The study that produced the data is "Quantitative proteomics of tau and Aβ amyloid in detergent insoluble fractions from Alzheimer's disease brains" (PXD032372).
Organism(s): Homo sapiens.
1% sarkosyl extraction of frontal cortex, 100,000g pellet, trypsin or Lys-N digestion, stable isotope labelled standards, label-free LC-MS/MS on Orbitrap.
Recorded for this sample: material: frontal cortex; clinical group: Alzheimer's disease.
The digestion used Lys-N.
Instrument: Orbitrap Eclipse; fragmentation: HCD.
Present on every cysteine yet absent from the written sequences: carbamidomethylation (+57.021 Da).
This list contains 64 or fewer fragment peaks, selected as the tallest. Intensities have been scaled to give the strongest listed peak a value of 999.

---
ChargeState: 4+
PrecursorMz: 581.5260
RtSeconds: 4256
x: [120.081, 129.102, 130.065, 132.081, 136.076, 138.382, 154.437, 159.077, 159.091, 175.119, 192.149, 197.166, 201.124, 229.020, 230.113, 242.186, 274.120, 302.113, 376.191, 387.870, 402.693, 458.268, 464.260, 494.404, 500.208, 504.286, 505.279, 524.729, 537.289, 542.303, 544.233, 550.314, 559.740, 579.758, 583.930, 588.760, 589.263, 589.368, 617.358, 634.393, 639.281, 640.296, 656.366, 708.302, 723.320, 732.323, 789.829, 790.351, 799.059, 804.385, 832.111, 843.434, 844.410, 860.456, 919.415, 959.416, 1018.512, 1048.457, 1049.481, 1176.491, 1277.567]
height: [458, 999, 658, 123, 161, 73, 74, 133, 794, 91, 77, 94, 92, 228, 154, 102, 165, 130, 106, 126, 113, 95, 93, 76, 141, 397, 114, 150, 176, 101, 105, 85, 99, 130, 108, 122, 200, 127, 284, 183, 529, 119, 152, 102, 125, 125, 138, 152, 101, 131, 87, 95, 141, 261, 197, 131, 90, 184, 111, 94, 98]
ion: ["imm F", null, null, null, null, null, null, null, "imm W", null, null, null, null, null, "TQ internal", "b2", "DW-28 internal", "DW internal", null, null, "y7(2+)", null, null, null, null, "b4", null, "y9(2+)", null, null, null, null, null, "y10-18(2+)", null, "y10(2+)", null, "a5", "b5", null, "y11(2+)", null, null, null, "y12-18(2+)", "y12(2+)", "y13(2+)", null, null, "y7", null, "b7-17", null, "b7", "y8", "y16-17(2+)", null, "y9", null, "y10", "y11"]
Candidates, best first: {"KIFDLQDWTQEDERDKDAA": "99%"}
Mass error: -0.7 ppm
Bonds covered: 10 of 18
From protein: Succinate--CoA ligase [ADP-forming] subunit beta, mitochondrial (SUCLA2, Q9P2R7)
Protein positions: 287-305
Protein's organism: Homo sapiens
Residues whose order the peaks leave open: K1-I2, F3-D4, E13-A19